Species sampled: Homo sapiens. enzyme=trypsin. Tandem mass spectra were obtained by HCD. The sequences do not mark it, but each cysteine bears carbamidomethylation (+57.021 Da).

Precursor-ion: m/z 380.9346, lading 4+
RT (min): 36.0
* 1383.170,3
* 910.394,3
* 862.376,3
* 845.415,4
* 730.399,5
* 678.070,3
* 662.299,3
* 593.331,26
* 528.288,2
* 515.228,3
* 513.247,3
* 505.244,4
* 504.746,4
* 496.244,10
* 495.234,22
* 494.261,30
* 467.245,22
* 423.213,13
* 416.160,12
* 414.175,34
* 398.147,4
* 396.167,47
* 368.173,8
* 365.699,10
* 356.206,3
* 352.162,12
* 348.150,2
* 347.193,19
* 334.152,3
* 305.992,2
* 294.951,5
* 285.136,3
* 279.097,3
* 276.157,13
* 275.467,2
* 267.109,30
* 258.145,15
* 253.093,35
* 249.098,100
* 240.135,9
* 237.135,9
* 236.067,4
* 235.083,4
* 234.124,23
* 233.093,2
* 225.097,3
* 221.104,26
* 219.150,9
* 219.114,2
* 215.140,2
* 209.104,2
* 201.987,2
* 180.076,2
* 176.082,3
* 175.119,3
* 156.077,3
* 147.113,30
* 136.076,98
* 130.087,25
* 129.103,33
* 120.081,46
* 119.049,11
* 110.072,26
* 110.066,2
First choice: Q[+0.9840]HFVYDHVFAEK (near certain)
Chemical formula: C72H97N17O20
Intensity explained: 80%
Backbone bonds with an ion: 10 of 11
Protein match: Cerebellar degeneration-related protein 2 (CDR2, Q01850)
Species: Homo sapiens
Observed mass: 1519.709 Da
Order not fixed by the main ion series: Q1-H2
Identified fragments:
* 1383.170,3 unassigned
* 910.394,3 b7-H2O
* 862.376,3 unassigned
* 845.415,4 y7
* 730.399,5 y6
* 678.070,3 unassigned
* 662.299,3 unassigned
* 593.331,26 y5
* 528.288,2 unassigned
* 515.228,3 VYDH internal
* 513.247,3 b4
* 505.244,4 y8²⁺ iso1
* 504.746,4 y8²⁺
* 496.244,10 unassigned
* 495.234,22 b4-H2O
* 494.261,30 y4
* 467.245,22 unassigned
* 423.213,13 y7²⁺
* 416.160,12 YDH internal
* 414.175,34 b3
* 398.147,4 unassigned
* 396.167,47 b6²⁺
* 368.173,8 unassigned
* 365.699,10 y6²⁺
* 356.206,3 unassigned
* 352.162,12 DHV internal
* 348.150,2 unassigned
* 347.193,19 y3
* 334.152,3 unassigned
* 305.992,2 unassigned
* 294.951,5 unassigned
* 285.136,3 HF internal
* 279.097,3 YD internal
* 276.157,13 y2
* 275.467,2 unassigned
* 267.109,30 b2
* 258.145,15 y2-H2O
* 253.093,35 DH internal
* 249.098,100 b2-H2O
* 240.135,9 unassigned
* 237.135,9 HV internal
* 236.067,4 unassigned
* 235.083,4 unassigned
* 234.124,23 unassigned
* 233.093,2 unassigned
* 225.097,3 DH-CO internal
* 221.104,26 unassigned
* 219.150,9 unassigned
* 219.114,2 FA internal
* 215.140,2 unassigned
* 209.104,2 unassigned
* 201.987,2 unassigned
* 180.076,2 unassigned
* 176.082,3 unassigned
* 175.119,3 unassigned
* 156.077,3 unassigned
* 147.113,30 y1
* 136.076,98 imm Y
* 130.087,25 y1-NH3
* 129.103,33 y1-H2O
* 120.081,46 imm F
* 119.049,11 unassigned
* 110.072,26 imm H
* 110.066,2 unassigned